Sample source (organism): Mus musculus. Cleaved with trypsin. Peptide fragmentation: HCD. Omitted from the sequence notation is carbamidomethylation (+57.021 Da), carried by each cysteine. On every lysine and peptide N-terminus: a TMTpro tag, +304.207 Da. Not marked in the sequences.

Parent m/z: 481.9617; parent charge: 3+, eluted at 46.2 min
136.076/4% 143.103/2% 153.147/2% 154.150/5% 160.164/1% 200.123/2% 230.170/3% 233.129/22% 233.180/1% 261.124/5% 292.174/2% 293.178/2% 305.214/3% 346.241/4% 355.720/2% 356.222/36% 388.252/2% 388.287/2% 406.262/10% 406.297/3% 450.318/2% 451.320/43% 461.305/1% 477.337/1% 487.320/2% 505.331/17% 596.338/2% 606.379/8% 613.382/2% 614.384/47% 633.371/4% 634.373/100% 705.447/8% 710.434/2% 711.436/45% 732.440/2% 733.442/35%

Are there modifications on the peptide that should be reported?
Negative.

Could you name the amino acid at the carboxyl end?
It is lysine (K).

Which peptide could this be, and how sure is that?
TVEVPYK [0.98]

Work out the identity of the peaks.
451.320 -> y1 | 614.384 -> y2 | 711.436 -> y3 | 356.222 -> y3 2+ | 406.262 -> b1 | 505.331 -> b2 | 634.373 -> b3 | 733.442 -> b4 | 487.320 -> b2-H2O | 477.337 -> a2 | 606.379 -> a3 | 705.447 -> a4 | 233.129 -> internal PY-CO | 261.124 -> internal PY | 136.076 -> immonium Y | 305.214 -> tag ion